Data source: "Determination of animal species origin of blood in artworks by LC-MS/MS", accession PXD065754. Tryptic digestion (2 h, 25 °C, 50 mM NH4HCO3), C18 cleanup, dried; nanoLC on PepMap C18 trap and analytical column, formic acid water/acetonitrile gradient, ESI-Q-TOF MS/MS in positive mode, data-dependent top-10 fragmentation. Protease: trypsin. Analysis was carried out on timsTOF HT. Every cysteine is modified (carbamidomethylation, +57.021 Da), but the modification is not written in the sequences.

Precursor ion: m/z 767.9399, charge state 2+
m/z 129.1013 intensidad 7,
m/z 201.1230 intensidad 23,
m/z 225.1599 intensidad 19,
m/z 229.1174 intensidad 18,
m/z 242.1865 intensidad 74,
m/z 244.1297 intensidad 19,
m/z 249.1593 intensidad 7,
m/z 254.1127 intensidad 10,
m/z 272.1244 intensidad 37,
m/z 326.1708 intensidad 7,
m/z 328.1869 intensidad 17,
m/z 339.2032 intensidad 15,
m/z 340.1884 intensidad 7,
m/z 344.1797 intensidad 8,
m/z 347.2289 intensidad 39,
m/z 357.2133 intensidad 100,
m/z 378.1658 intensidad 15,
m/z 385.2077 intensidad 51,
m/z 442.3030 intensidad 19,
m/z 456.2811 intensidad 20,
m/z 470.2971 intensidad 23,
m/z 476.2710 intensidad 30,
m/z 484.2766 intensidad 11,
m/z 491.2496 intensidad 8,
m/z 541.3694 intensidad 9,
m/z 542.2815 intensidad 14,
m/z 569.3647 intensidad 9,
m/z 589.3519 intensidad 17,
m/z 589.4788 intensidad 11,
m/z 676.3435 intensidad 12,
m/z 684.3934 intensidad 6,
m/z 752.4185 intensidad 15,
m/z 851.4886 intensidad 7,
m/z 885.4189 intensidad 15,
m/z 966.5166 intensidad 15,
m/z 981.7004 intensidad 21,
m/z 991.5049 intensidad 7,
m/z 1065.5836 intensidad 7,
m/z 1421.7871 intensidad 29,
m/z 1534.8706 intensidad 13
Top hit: LKDLVDVYLETVK (0.99)
Formula: C71H119N15O22; Precursor mass error: -0.1 ppm; Measured neutral mass: 1533.865 Da; Order not shown by the fragments: T11-K13
Fragment annotation:
m/z 129.1013 intensidad 7 y1-H2O,
m/z 201.1230 intensidad 23 int TV,
m/z 225.1599 intensidad 19 b2-NH3,
m/z 229.1174 intensidad 18 int DL,
m/z 242.1865 intensidad 74 b2,
m/z 244.1297 intensidad 19 int KD,
m/z 249.1593 intensidad 7 ?,
m/z 254.1127 intensidad 10 ?,
m/z 272.1244 intensidad 37 ?,
m/z 326.1708 intensidad 7 int LET-H2O,
m/z 328.1869 intensidad 17 int DLV,
m/z 339.2032 intensidad 15 b3-H2O,
m/z 340.1884 intensidad 7 b3-NH3,
m/z 344.1797 intensidad 8 int LET,
m/z 347.2289 intensidad 39 y3,
m/z 357.2133 intensidad 100 b3,
m/z 378.1658 intensidad 15 int DVY,
m/z 385.2077 intensidad 51 ?,
m/z 442.3030 intensidad 19 a4,
m/z 456.2811 intensidad 20 int KDLV,
m/z 470.2971 intensidad 23 b4,
m/z 476.2710 intensidad 30 y4,
m/z 484.2766 intensidad 11 ?,
m/z 491.2496 intensidad 8 int DVYL,
m/z 541.3694 intensidad 9 a5,
m/z 542.2815 intensidad 14 ?,
m/z 569.3647 intensidad 9 b5,
m/z 589.3519 intensidad 17 y5,
m/z 589.4788 intensidad 11 ?,
m/z 676.3435 intensidad 12 ?,
m/z 684.3934 intensidad 6 b6,
m/z 752.4185 intensidad 15 y6,
m/z 851.4886 intensidad 7 y7,
m/z 885.4189 intensidad 15 ?,
m/z 966.5166 intensidad 15 y8,
m/z 981.7004 intensidad 21 ?,
m/z 991.5049 intensidad 7 ?,
m/z 1065.5836 intensidad 7 y9,
m/z 1421.7871 intensidad 29 y12,
m/z 1534.8706 intensidad 13 precursor